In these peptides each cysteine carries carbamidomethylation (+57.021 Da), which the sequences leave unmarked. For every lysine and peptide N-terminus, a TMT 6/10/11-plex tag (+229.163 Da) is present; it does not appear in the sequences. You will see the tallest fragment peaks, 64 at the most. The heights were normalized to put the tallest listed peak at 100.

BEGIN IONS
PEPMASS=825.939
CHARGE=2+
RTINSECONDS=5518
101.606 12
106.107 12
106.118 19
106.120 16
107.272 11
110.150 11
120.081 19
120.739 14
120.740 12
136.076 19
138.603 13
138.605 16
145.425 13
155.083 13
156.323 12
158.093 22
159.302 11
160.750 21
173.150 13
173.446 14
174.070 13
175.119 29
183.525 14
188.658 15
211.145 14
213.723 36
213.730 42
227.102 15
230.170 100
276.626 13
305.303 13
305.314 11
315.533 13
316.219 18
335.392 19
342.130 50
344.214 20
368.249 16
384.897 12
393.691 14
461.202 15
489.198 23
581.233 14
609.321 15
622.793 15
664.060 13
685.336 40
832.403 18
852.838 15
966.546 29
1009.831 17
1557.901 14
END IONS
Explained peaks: y1 +R 175.119, y8 966.546, b1 +N 344.214, b4 +PED 685.336, b5 +F 832.403, y1-NH3 158.093, a1 316.219, F immonium 120.081, cleaved tag 230.170
Best match: NPEDFLVSTLMR
Reliability: 90%
Also possible: n/a
PTMs: only the fixed ones
Elemental formula: C70[13C]4H120N17[15N]O22S
Bonds covered: 4 of 11
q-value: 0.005
Measured neutral mass: 1649.863 Da

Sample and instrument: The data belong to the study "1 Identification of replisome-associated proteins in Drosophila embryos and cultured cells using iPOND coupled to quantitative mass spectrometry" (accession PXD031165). The biological material was derived from Drosophila melanogaster. Protein digestion was performed with trypsin. Fragmentation mode: HCD.